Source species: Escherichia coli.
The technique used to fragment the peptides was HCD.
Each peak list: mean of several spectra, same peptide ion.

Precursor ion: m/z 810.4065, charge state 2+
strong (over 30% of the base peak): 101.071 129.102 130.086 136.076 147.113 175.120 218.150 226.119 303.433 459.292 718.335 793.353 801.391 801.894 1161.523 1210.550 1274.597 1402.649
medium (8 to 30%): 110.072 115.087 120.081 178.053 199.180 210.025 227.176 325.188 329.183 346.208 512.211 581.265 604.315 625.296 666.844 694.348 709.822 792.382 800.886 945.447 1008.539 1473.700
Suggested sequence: ASELQRMETDLQAK, 90%
Elemental formula: C66H114N20O25S
Calculated monoisotopic mass: 1618.7985 Da
Matched intensity: 47%
Cleavages seen: 6 of 13
Protein match: Chaperone protein Skp (skp, P0AEU7)
Taxon: Escherichia coli
Order not shown by the fragments: A1-E3, L4-E8, T9-D10
Annotation: y1 +K at 147.113; y2 +A at 218.150; y3 +Q at 346.208; y4 +L at 459.292; y11(2+) at 666.844; b8 at 945.447; b10 +TD at 1161.523; b10(2+) at 581.265; b11 +L at 1274.597; b12 +Q at 1402.649; b13 +A at 1473.700; y1-18 at 129.102; y1-17 at 130.086; y3-17 at 329.183; p-17(2+) at 801.894; imm Q at 101.071